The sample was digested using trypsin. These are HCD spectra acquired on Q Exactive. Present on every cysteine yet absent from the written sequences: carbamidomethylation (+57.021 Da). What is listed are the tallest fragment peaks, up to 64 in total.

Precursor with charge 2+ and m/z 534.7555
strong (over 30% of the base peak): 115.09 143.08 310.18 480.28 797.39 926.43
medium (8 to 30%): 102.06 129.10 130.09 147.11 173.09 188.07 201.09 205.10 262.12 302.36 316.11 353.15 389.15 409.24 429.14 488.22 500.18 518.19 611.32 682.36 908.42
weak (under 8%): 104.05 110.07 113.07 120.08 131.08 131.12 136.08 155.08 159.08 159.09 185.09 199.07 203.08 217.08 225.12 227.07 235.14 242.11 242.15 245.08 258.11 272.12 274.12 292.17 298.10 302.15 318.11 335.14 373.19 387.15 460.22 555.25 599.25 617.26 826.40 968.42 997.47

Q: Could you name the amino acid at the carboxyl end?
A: Residue: lysine (K).

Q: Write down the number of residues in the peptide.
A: 10 residues in total.

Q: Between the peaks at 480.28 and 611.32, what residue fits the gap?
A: It works out to 131.04, which fits methionine (M) (residue mass 131.04).

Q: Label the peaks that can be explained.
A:
imm. E 102.06
imm. M 104.05
a2 115.09
y1-H2O 129.10
y1-NH3 130.09
imm. Y 136.08
b2 143.08
y1 147.11
int AE-CO 173.09
int AE 201.09
int AM 203.08
int ED-CO 217.08
int ED-H2O 227.07
int ED 245.08
b3 272.12
int AMA 274.12
y2-H2O 292.17
int AED-H2O 298.10
int MAV 302.15
y2 310.18
int AED 316.11
int DAM 318.11
int AMAV 373.19
b4 387.15
int DAMA 389.15
y3 409.24
y4 480.28
y5 611.32
y6 682.36
y7 797.39
y8-H2O 908.42
y8 926.43
y9 997.47

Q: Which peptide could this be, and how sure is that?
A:
- AAEDAMAVYK, 99%

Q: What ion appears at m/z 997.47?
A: Assignment for m/z 997.47: y9, i.e. the last 9 residues (AEDAMAVYK), charge 1+.

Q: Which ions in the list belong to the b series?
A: b2, b3 and b4.